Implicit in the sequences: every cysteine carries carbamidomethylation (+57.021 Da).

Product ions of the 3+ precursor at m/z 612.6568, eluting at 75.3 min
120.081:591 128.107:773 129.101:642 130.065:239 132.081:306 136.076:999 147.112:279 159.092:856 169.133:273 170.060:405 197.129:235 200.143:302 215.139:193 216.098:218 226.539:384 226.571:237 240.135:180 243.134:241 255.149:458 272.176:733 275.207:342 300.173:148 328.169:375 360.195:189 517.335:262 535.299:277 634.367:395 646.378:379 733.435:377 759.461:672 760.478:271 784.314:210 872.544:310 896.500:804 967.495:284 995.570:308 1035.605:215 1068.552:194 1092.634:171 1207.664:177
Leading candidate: WLTNNGDYLLELEKK
Confidence: high
Molecular formula: C84H130N20O26; Share of listed intensity explained: 40%; Bond coverage: 9 of 14; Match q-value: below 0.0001; From protein: PLP-dependent enzyme possibly involved in cell wall biogenesis (Ferpe_1104, H9UCG5); Order taken from the database: W1-L2, T3-N5, G6-D7, L12-E13
Ions assigned:
| m/z | ion |
|---|---|
| 147.112 | y1 |
| 275.207 | y2 |
| 517.335 | y4 |
| 646.378 | y5 |
| 759.461 | y6 |
| 872.544 | y7 |
| 1035.605 | y8 |
| 1207.664 | y10 |
| 300.173 | b2 |
| 129.101 | y1-H2O |
| 272.176 | a2 |
| 136.076 | Imm-Y |
| 159.092 | Imm-W |

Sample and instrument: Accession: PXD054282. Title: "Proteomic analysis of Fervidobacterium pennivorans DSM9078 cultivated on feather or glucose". The material is from Fervidobacterium pennivorans DSM 9078. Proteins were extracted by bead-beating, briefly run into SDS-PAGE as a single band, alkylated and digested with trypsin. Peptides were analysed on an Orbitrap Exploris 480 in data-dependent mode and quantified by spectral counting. Sample conditions: strain: DSM 9078; genome: CP003260. The sample was digested using trypsin. What were the spectra measured on? Orbitrap Exploris 480.